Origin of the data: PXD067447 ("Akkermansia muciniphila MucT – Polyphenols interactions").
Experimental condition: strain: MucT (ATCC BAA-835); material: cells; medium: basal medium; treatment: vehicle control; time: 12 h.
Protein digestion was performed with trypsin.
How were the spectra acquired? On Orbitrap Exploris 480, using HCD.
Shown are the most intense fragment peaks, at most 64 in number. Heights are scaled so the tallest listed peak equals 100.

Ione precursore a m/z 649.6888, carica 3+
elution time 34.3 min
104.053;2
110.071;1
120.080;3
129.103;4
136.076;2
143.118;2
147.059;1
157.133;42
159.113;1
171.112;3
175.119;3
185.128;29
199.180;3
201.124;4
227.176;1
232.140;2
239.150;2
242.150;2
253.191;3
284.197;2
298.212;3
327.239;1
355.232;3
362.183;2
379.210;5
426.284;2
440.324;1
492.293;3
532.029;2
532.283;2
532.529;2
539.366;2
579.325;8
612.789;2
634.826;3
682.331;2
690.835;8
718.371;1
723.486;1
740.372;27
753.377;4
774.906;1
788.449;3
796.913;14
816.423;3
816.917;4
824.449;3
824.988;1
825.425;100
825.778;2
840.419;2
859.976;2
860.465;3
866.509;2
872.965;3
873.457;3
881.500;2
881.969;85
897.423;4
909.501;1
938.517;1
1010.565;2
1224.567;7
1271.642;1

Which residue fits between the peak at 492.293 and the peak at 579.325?
The gap amounts to 87.032; the matching residue is serine (S) at residue mass 87.032.

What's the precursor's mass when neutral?
Mass (neutral) 1946.045 Da, computed as (m/z − 1.00728) × 3.

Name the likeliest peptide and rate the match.
* ALLGLVRPTEGSC[+71.0371]SIFGR	probable, 85%

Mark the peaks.
120.08 [imm F]; 143.12 [internal-LG-CO]; 157.13 [a2]; 171.11 [internal-LG]; 175.12 [y1]; 185.13 [b2]; 199.18 [internal-LL-CO]; 201.12 [internal-SI]; 227.18 [internal-LL]; 232.14 [y2]; 284.20 [internal-LLG]; 298.21 [b3]; 327.24 [a4]; 355.23 [b4]; 362.18 [y3-NH3]; 379.21 [y3]; 426.28 [internal-GLVR]; 492.29 [y4]; 579.33 [y5]; 612.79 [y11^2]; 682.33 [y12-NH3^2]; 690.84 [y12^2]; 723.49 [b7]; 740.37 [y13^2]; 753.38 [y6]; 796.91 [y14^2]; 816.42 [y15-H2O^2]; 816.92 [y15-NH3^2]; 825.43 [y15^2]; 872.97 [y16-H2O^2]; 873.46 [y16-NH3^2]; 881.97 [y16^2]; 897.42 [y8]; 938.52 [y17^2]; 1224.57 [y11]

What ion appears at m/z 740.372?
The annotation at m/z 740.372 is y13^2, which stands for the last 13 residues (VRPTEGSCSIFGR), charge 2+.

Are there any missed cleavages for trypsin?
None were missed.